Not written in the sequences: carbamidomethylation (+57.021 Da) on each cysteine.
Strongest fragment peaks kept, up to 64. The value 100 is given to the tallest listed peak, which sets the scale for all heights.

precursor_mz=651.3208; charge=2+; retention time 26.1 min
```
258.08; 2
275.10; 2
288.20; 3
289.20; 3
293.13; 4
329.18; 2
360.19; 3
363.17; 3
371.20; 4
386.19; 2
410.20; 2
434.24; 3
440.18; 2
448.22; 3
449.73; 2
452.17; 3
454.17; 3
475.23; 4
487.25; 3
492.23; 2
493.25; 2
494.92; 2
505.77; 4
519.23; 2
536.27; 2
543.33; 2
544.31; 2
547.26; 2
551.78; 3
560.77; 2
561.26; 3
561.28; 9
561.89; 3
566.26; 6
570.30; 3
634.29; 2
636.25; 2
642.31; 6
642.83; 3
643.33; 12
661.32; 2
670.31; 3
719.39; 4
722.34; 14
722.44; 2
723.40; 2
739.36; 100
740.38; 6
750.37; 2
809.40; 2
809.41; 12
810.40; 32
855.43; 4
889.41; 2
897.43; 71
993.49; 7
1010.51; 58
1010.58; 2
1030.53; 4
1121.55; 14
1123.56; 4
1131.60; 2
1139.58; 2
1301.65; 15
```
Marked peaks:
mz,ion
288.20,y2
448.22,y3
642.31,y5
739.36,y6
810.40,y7
897.43,y8
1010.51,y9
722.34,y6-NH3
993.49,y9-NH3
1121.55,y10-NH3
561.28,y10-NH3²⁺
275.10,b2-NH3
475.23,b4-NH3
329.18,int. QIS
452.17,int. PGHC
Top candidate: YQISAPGHCIR 99%
PTMs: only the fixed ones; Formula: C56H88N18O16S; Theoretical neutral mass: 1300.6346 Da; Mass error: -5.8 ppm; Intensity explained: 66%; Backbone bonds with an ion: 7 of 10; Order taken from the database: Y1-Q2, G7-H8, I10-R11

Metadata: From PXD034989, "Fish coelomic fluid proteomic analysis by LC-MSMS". The proteins underwent trypsin digestion. Source instrument: timsTOF Pro.